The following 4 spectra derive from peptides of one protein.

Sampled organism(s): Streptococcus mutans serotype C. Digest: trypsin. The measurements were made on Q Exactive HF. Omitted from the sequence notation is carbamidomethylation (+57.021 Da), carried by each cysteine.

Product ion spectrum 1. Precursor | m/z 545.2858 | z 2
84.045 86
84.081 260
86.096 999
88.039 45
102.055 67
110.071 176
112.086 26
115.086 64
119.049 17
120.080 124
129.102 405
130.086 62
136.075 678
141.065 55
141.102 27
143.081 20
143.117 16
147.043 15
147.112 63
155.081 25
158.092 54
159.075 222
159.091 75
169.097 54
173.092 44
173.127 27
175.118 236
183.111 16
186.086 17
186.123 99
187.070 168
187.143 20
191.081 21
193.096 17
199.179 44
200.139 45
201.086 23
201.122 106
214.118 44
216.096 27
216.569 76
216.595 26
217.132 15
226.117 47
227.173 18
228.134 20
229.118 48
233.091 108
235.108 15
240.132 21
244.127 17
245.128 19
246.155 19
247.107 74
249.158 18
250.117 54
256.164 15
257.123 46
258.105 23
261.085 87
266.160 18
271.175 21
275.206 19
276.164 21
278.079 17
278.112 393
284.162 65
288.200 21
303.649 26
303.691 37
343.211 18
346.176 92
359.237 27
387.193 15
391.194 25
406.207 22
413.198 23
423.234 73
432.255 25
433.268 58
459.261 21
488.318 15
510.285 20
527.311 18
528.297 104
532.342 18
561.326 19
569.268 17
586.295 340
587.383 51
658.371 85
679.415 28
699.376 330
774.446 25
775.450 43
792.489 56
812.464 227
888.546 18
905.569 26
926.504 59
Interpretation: YNIIYFTR, probability 0.90
Assignments:
86.096	Imm-L/I
136.075	Imm-Y
278.112	b2
586.295	y4
699.376	y5
175.118	y1
812.464	y6
120.080	Imm-F
261.085	b2-NH3
423.234	y3
926.504	y7
158.092	y1-NH3
250.117	a2
200.139	NI-CO internal
199.179	II-CO internal
112.086	Imm-R-NH3
391.194	b3
406.207	y3-NH3
276.164	y2
228.134	NI internal
227.173	II internal
569.268	y4-NH3

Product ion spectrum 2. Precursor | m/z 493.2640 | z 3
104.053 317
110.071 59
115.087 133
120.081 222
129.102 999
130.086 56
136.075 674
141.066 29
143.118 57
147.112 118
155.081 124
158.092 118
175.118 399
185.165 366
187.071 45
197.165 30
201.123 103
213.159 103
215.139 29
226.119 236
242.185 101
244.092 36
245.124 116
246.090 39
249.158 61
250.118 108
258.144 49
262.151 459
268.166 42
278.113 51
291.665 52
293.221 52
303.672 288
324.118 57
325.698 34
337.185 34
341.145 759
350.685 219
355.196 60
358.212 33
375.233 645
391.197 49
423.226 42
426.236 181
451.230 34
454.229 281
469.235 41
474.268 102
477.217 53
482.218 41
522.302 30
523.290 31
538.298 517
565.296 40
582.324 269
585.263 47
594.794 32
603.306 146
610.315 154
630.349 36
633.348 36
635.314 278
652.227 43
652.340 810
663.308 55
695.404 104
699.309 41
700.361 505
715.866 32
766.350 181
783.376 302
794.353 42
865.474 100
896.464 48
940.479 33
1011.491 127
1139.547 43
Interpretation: IKPQDIMNYISR, probability 0.98
Assignments:
652.340	y5
341.145	PQD internal
136.075	Imm-Y
375.233	y3
538.298	y4
262.151	y2
175.118	y1
104.053	Imm-M
783.376	y6
454.229	PQDI internal
635.314	y5-NH3
582.324	b5
226.119	PQ internal
766.350	y6-NH3
1011.491	y8
158.092	y1-NH3
245.124	y2-NH3
250.118	NY-CO internal
695.404	b6
201.123	IS internal
242.185	b2
291.665	b5++
278.113	NY internal
391.197	NYI internal
896.464	y7
1139.547	y9
469.235	KPQD internal
699.309	PQDIMN internal
565.296	b5-NH3
246.090	MN internal
244.092	QD internal

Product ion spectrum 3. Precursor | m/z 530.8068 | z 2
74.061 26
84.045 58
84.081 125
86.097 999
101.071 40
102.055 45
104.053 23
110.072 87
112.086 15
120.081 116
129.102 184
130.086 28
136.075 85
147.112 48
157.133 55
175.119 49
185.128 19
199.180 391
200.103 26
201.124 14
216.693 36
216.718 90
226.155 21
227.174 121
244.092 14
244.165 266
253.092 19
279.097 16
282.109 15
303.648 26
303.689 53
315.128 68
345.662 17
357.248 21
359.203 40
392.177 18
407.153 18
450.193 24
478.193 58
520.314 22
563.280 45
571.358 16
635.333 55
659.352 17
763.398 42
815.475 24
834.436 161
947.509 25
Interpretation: LLAQDYLPK, probability 0.99
Assignments:
86.097	Imm-L/I
199.180	a2
244.165	y2
129.102	y1-H2O
834.436	y7
84.081	Imm-K-NH3
227.174	b2
136.075	Imm-Y
315.128	AQD internal
478.193	AQDY internal
84.045	Imm-Q-NH3
635.333	y5
157.133	LA-CO internal
147.112	y1
763.398	y6
101.071	Imm-Q
130.086	y1-NH3
200.103	AQ internal
947.509	y8
520.314	y4
226.155	y2-H2O
357.248	y3
185.128	LA internal
392.177	DYL internal
407.153	QDY internal
279.097	DY internal
244.092	QD internal

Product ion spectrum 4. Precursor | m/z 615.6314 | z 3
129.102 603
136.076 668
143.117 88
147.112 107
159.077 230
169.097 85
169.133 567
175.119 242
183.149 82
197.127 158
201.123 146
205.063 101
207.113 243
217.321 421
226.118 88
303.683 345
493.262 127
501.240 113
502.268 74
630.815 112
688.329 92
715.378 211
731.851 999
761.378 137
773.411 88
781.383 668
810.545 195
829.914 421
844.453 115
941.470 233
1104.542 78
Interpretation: DAPVSDRYPETIYYR, probability 0.99
Assignments:
731.851	y11++
136.076	Imm-Y
781.383	y12++
169.133	PV-CO internal
829.914	y13++
175.119	y1
941.470	y7
159.077	a2
715.378	y5
197.127	PV internal
501.240	y3
630.815	y9++
688.329	y10++
169.097	AP internal
1104.542	y8

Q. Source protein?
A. Glycosyltransferase family 8 protein (IGS65_003045, A0AAX1K3Z9).

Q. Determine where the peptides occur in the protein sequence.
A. DAPVSDRYPETIYYR (75-89), LLAQDYLPK (90-98), IKPQDIMNYISR (174-185), YNIIYFTR (220-227).

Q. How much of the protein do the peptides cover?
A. They account for 44 of the protein's 277 residues (16%).